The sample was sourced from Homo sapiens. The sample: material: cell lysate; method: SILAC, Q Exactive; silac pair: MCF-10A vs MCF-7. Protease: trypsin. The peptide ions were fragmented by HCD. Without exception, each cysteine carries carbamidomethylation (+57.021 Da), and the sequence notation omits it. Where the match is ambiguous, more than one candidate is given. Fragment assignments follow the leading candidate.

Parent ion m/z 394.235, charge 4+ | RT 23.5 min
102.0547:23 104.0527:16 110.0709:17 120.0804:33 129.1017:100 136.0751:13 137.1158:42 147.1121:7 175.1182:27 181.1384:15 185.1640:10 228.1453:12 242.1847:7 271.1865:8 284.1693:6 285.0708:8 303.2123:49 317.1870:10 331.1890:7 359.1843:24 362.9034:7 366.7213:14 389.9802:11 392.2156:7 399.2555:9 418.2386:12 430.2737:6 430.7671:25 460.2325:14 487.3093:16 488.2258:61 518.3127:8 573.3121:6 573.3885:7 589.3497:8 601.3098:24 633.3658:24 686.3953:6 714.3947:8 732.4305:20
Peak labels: 175.1182 [y1 +R], 303.2123 [y2 +K], 418.2386 [y3 +D], 633.3658 [y5 +SK], 317.1870 [y5++], 732.4305 [y6 +V], 366.7213 [y6++], 430.7671 [y7++ +K], 487.3093 [y8++ +L], 362.9034 [y9+++ +L], 228.1453 [b2 +RA], 359.1843 [b3 +M], 488.2258 [b4 +E], 601.3098 [b5 +L], 714.3947 [b6 +L], 331.1890 [a3], 460.2325 [a4], 573.3121 [a5], 686.3953 [a6], 389.9802 [p-NH3++++], 242.1847 [LK internal], 102.0547 [E immonium], 104.0527 [M immonium]
Proposed peptides:
#1 RAMELLKVSKDKR	0.99
Modified residues: none; Formula: C67H124N22O19S; Calculated monoisotopic mass: 1572.9134 Da; Backbone bonds with an ion: 10 of 12; Organism: Homo sapiens